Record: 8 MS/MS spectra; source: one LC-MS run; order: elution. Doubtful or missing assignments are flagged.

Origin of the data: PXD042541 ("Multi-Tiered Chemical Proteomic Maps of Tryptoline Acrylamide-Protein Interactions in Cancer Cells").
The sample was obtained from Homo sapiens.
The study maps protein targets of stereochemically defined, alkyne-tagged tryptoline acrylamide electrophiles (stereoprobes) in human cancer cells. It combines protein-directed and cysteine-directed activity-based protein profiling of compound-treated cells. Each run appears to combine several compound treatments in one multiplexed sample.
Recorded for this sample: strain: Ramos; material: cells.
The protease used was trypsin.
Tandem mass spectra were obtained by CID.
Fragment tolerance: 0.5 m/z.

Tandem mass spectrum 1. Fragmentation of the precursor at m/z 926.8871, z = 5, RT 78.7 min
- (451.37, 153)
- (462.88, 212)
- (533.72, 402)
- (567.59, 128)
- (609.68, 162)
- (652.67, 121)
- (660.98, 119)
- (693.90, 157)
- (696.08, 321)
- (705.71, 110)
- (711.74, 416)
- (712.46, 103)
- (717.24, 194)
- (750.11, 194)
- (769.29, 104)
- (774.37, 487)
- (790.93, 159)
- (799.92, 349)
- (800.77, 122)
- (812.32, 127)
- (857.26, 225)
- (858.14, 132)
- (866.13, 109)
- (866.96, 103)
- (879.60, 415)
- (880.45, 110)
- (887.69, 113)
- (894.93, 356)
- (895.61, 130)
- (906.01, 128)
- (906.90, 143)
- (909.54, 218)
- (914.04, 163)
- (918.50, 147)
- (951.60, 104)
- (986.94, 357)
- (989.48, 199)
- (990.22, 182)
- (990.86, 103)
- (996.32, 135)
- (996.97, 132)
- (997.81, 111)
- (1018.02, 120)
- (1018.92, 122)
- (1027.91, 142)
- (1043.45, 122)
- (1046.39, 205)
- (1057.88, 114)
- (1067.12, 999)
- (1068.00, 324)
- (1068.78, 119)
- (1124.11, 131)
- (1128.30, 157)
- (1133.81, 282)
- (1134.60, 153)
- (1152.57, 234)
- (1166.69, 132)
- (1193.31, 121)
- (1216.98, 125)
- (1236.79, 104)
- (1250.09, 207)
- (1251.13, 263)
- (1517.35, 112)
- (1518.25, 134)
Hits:
- [+304.2071]-SEGTFGIHVAENPSIQLLEGNPGPPADPDGGPRPQADRK[+304.2071] via the M+1 peak | 45%
- [+304.2071]-SEGTFGIHVAEN[+0.9840]PSIQLLEGNPGPPADPDGGPRPQADRK[+304.2071] | 20%
- [+304.2071]-SEGTFGIHVAENPSIQLLEGNPGPPADPDGGPRPQ[+0.9840]ADRK[+304.2071] | 20%
- [+304.2071]-SEGTFGIHVAENPSIQLLEGN[+0.9840]PGPPADPDGGPRPQADRK[+304.2071] | 15%
Deamidation and a 13C precursor both add about 1 Da.
Species: Homo sapiens
Assignments (best match): 774.37 is b12^2+, 986.94 is b16^2+, 799.92 is y12^2+, 1152.57 is y20^2+, 1250.09 is b21^2+ or y33^3+, 989.48 is y16^2+, 451.37 is y1, 996.32 is y26^3+ or b7, 567.59 is b8^2+, 1216.98 is y21^2+, 652.67 is b10^2+, 1018.02 is y17^2+, 866.13 is b14^2+

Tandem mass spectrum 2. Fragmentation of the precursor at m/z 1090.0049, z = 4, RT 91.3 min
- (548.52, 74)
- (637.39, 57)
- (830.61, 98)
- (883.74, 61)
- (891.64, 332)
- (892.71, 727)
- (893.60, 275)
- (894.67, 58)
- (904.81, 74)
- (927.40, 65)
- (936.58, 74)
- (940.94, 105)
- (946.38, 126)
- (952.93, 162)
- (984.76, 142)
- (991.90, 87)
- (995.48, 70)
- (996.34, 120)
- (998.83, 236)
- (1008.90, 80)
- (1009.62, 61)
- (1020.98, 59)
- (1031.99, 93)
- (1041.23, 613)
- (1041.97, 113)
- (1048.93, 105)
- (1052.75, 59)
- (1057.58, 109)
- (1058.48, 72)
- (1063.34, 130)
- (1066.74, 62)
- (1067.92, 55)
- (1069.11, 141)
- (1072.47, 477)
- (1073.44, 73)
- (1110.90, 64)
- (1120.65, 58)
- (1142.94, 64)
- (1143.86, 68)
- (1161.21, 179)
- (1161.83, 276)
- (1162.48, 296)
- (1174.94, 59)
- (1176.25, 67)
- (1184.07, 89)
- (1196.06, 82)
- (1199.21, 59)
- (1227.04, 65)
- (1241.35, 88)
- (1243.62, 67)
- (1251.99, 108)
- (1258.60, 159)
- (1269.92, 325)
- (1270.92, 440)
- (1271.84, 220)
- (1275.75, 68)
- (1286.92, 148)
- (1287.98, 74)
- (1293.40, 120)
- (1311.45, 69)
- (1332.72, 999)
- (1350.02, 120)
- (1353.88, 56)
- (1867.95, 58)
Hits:
- [+304.2071]-SC[+57.0215]NSEASSYESNYSYPYASPQTSPWQSPC[+57.0215]VSPK[+304.2071] via the M+3 peak | 25%
- [+304.2071]-SC[+57.0215]N[+0.9840]SEASSYESNYSYPYASPQTSPWQSPC[+57.0215]VSPK[+304.2071] via the M+2 peak | 15%
- [+304.2071]-SC[+57.0215]NSEASSYESN[+0.9840]YSYPYASPQTSPWQSPC[+57.0215]VSPK[+304.2071] via the M+2 peak | 10%
Deamidation and a 13C precursor both add about 1 Da.
Assignments (best match): 892.71 is b13^2+, 1161.21 is y18^2+, 548.52 is y2, 995.48 is y15^2+

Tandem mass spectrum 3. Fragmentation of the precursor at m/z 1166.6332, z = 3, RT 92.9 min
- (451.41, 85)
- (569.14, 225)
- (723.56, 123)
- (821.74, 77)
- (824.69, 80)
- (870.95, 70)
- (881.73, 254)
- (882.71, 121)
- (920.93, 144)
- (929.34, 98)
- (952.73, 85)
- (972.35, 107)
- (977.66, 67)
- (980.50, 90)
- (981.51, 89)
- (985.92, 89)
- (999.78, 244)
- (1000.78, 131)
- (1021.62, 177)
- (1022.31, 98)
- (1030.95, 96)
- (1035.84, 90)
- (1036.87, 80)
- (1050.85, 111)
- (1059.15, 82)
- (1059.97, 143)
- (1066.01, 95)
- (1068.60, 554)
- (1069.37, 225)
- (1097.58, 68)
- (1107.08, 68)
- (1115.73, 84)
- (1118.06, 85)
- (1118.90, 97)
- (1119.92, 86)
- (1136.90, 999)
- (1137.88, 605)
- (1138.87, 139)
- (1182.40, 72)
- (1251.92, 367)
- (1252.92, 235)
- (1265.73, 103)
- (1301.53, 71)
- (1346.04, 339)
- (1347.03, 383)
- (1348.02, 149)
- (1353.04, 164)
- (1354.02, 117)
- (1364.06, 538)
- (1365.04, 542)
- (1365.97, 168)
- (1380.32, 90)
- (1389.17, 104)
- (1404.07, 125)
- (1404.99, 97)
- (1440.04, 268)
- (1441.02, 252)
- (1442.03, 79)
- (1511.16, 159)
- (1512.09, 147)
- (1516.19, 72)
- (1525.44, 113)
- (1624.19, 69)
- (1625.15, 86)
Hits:
- NQQLHTVTLQTVPLTTVIASTDPSAGTGSQK[+304.2071] | 99%
Mods: a TMTpro tag on K31; Error: +2.3 ppm; Species: Homo sapiens; Residues the ladder does not order: N1-T6, T8-L9, Q10-T11, P13-V17, P23-S24, G28-K31
Assignments: 1136.90 is y9, 1137.88 is y9 M+1, 1365.04 is b12 M+1, 1364.06 is b12, 1347.03 is b12-NH3, 1251.92 is y10, 1346.04 is b12-H2O, 1440.04 is y12, 881.73 is y6, 1441.02 is y12 M+1, 1252.92 is y10 M+1, 569.14 is y9^2+, 1353.04 is y11, 1511.16 is y13, 1348.02 is b12-NH3 M+1, 1512.09 is y13 M+1, 723.56 is y4, 882.71 is y6 M+1, 1354.02 is y11 M+1, 1389.17 is y25^2+, 929.34 is b17-H2O^2+, 1118.90 is y9-H2O, 1035.84 is b9, 985.92 is b18-H2O^2+, 1625.15 is y14 M+1, 1119.92 is y9-H2O M+1, 952.73 is y7, 1118.06 is y20^2+, 824.69 is y5, 821.74 is b7, 1624.19 is y14

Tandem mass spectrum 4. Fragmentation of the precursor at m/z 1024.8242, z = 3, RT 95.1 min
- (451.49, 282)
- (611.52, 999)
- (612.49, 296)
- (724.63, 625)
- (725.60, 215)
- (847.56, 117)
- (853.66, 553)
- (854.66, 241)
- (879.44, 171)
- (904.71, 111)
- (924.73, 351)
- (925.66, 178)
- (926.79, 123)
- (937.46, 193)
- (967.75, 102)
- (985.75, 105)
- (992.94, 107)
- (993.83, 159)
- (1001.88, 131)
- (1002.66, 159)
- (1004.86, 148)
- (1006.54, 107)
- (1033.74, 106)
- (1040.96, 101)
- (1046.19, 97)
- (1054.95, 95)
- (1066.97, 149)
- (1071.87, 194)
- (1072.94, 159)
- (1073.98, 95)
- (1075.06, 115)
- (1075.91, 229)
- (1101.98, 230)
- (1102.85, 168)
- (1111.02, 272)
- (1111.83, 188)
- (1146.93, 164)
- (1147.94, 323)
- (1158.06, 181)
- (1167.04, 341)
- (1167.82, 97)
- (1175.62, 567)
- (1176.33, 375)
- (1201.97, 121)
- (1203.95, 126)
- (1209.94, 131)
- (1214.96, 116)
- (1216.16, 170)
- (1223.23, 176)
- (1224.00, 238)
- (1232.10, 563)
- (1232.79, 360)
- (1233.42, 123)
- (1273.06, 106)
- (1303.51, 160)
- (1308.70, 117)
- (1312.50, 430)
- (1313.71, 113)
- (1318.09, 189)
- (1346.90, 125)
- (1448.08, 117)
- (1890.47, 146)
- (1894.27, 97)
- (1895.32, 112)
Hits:
- TSAAQAIHPGC[+57.0215]GFLSENMEFAELC[+57.0215]K[+304.2071] | 90%
Mods: carbamidomethylation on C11, carbamidomethylation on C24 and a TMTpro tag on K25; Error: +1.0 ppm; Species: Homo sapiens; Residues the ladder does not order: T1-E19
Assignments: 611.52 is y2, 724.63 is y3, 853.66 is y4, 924.73 is y5, 612.49 is y2 M+1, 451.49 is y1, 854.66 is y4 M+1, 725.60 is y3 M+1, 1071.87 is y6, 925.66 is y5 M+1, 1072.94 is y6 M+1, 1001.88 is b19^2+, 1075.06 is b20^2+

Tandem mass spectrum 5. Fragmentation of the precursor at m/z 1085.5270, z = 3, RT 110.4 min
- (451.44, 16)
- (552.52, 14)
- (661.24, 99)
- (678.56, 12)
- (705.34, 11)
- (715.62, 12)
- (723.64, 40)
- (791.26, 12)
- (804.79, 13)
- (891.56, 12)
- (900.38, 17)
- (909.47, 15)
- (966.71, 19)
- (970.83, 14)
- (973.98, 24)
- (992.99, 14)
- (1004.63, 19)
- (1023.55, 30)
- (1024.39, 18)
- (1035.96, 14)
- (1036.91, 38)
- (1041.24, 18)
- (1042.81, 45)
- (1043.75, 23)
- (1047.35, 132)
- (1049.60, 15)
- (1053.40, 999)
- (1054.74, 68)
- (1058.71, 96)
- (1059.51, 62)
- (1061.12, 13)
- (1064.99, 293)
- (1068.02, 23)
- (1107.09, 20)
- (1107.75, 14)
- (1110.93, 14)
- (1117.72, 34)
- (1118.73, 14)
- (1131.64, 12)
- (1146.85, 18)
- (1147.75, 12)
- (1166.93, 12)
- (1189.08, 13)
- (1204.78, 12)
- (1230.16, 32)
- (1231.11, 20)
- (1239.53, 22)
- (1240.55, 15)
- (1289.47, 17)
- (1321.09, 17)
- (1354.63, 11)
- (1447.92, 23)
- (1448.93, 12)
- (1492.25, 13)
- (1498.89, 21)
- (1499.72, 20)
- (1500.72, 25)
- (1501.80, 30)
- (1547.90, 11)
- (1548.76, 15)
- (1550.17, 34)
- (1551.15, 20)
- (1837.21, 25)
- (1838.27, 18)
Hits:
- [+304.2071]-TIC[+57.0215]TFDSSGFESMS[+79.9663]PIK[+304.2071]ETVSSR | 40%
- [+304.2071]-TIC[+57.0215]TFDS[+79.9663]SGFESMSPIK[+304.2071]ETVSSR | 25%
- [+304.2071]-TIC[+57.0215]TFDSSGFES[+79.9663]MSPIK[+304.2071]ETVSSR | 10%
- [+304.2071]-TIC[+57.0215]TFDSS[+79.9663]GFESMSPIK[+304.2071]ETVSSR | 5%
Too few site-determining ions to place the modification firmly.
Species: Homo sapiens
Assignments (best match): 1054.74 is y16-H2O^2+, 1239.53 is y20-H3PO4^2+, 1107.09 is y17^2+

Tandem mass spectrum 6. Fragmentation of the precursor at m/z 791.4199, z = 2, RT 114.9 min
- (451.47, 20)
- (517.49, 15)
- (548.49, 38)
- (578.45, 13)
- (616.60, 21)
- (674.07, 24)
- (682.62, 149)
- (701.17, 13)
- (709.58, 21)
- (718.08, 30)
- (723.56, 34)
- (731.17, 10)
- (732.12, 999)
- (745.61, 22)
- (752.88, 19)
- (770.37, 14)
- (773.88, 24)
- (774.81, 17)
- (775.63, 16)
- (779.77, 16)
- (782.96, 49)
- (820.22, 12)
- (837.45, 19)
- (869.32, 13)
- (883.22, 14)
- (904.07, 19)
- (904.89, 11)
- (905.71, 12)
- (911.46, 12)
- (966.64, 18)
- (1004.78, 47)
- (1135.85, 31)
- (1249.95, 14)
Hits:
- [+304.2071]-LVVEC[+57.0215]VMNNVT | 90%
Mods: a TMTpro tag on the N-terminus and carbamidomethylation on C5; Error: +1.6 ppm; Species: Homo sapiens; Cleavage: one end was not made by the enzyme; Residues the ladder does not order: L1-V3, C5-V6, V10-T11
Assignments: 682.62 is b9^2+, 1004.78 is b6, 1135.85 is b7, 745.61 is b4, 616.60 is b3

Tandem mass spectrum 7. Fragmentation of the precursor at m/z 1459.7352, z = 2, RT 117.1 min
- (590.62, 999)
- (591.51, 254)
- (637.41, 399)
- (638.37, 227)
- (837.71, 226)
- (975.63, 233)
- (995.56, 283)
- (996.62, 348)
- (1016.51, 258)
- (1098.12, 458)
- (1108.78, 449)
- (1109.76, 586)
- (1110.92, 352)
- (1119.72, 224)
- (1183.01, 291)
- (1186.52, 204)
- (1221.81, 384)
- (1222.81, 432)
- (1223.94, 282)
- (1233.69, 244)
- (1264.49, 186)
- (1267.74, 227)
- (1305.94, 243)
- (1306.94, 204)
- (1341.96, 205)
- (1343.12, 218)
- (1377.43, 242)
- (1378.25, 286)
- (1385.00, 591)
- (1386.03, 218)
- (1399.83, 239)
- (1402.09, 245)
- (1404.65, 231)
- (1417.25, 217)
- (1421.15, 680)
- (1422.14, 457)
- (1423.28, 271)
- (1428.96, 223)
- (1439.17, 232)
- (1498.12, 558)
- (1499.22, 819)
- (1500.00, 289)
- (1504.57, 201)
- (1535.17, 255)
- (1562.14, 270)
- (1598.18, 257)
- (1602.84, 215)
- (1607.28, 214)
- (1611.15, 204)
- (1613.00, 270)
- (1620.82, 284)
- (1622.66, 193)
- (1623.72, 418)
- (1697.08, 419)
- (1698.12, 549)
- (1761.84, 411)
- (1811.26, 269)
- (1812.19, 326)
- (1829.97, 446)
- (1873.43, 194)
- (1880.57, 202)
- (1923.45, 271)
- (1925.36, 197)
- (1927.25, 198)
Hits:
- [+304.2071]-ALTPQC[+57.0215]GSGEDLYILTGTVPSDYR via the M+1 peak | 90%
Mods: a TMTpro tag on the N-terminus and carbamidomethylation on C6; Species: Homo sapiens; Residues the ladder does not order: A1-T3, P4-C6, G7-S8, G9-E10, T16-G17, T18-V19, P20-R24
Assignments: 590.62 is b3, 1421.15 is b11, 1385.00 is y12, 1498.12 is y13, 1698.12 is b13 M+1, 1422.14 is b11 M+1, 1108.78 is y10, 1697.08 is b13, 637.41 is y5, 1221.81 is y11, 995.56 is y9, 1613.00 is y14, 591.51 is b3 M+1, 1305.94 is b10, 975.63 is b6, 837.71 is y7, 1119.72 is b8, 1386.03 is y12 M+1, 1306.94 is b10 M+1

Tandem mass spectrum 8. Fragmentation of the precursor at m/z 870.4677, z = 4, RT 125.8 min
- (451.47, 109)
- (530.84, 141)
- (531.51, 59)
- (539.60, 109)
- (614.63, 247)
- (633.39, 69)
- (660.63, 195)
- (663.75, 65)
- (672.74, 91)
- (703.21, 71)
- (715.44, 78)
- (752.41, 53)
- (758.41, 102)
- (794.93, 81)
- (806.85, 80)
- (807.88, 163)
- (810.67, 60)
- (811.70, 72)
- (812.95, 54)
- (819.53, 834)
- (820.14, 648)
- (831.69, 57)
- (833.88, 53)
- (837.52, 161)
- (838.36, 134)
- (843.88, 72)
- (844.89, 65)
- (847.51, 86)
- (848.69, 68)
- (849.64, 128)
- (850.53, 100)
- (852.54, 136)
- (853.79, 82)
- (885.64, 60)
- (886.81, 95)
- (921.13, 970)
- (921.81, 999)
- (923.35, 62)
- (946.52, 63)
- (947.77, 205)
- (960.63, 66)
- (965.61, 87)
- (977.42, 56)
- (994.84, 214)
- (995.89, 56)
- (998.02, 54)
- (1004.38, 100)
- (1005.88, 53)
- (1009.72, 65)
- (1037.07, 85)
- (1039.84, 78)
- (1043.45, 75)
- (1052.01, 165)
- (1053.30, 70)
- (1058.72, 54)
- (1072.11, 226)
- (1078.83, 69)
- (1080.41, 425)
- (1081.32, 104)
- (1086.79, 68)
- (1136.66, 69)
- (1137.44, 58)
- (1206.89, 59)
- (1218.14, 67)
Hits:
- [+304.2071]-EADEESLQLGNFPEPLFDVC[+57.0215]K[+304.2071]K[+304.2071] via the M+1 peak | 99%
Mods: a TMTpro tag on the N-terminus, carbamidomethylation on C20, a TMTpro tag on K21 and a TMTpro tag on K22; Species: Homo sapiens; Residues the ladder does not order: E1-S6, L7-Q8, P13-E14, P15-V19, C20-K21
Assignments: 921.13 is y10^2+, 819.53 is b12^2+, 1080.41 is y13^2+, 994.84 is y11^2+, 1052.01 is y12^2+, 807.88 is y8^2+, 451.47 is y1, 758.41 is y14^3+, 965.61 is b6, 1136.66 is y14^2+, 1218.14 is b19^2+